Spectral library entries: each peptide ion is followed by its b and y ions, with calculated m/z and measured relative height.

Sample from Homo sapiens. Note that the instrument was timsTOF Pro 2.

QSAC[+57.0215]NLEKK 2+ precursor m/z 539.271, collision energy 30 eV
275.21	58	y2
287.14	44	b3
447.17	67	b4
517.33	51	y4
631.38	50	y5
791.41	100	y6
862.45	96	y7
949.48	36	y8

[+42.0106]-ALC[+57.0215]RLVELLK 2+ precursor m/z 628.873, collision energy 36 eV
260.20	76	y2
373.28	62	y3
502.32	100	y4
543.27	9	b4
601.39	65	y5
714.48	45	y6
755.42	23	b6
884.47	6	b7
1110.63	31	b9

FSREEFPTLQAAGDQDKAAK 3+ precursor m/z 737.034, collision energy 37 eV
289.19	37	y3
391.21	30	b3
398.68	49	b6²⁺
416.71	57	y8²⁺
417.28	98	y4
447.21	46	b7²⁺
452.23	78	y9²⁺
497.74	84	b8²⁺
551.78	60	y11²⁺
554.28	94	b9²⁺
608.32	83	y12²⁺
618.31	97	b10²⁺
649.29	80	b5
653.82	68	b11²⁺
660.37	97	y6
689.34	43	b12²⁺
775.39	41	y7
796.36	57	b6
832.42	30	y8
903.45	41	y9
974.49	45	y10
994.46	100	b8
996.48	28	b18²⁺
1032.00	48	b19²⁺
1102.55	33	y11
1107.55	25	b9
1235.61	51	b10